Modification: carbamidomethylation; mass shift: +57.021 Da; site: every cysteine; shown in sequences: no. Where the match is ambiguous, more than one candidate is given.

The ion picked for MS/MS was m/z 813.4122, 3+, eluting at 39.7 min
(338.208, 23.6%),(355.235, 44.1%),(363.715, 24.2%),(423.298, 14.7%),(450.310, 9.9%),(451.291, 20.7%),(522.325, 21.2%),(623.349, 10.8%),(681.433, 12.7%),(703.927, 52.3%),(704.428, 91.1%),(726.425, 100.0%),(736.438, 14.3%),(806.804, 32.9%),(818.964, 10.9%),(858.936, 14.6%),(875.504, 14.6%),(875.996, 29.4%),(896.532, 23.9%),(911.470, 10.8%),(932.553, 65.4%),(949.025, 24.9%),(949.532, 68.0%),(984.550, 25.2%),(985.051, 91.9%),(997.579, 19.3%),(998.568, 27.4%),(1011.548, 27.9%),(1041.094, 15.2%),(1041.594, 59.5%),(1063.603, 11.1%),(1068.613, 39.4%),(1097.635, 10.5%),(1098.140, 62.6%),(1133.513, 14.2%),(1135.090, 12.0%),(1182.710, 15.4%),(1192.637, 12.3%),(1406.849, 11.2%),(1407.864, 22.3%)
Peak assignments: [(623.349, "y5"), (736.438, "y6 +L"), (932.553, "y8 +PV"), (1063.603, "y9 +M"), (1192.637, "y10 +E"), (1133.513, "b10")]
Likeliest peptide: YIDLGADEQQLEMPVLYTIAR [highly likely, 90%]
Modifications: none; Calculated mass: 2437.2199 Da; Intensity explained: 11%; Bonds covered: 6 of 20; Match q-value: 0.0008; Species: Myxococcus xanthus; Measured neutral mass: 2437.215 Da; Termini: one end was not made by the enzyme

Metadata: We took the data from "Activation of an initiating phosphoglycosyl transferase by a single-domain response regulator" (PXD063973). Sampled organism(s): Myxococcus xanthus DK 1622. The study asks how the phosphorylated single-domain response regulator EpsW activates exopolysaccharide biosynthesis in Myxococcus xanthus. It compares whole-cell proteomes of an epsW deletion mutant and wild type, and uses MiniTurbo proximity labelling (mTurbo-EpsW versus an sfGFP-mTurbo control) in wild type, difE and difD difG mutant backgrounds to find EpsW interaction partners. The sample: strain: DK1622 background; material: cells. Proteolytic enzyme: trypsin. Instrument and fragmentation method: Orbitrap Exploris 480, HCD.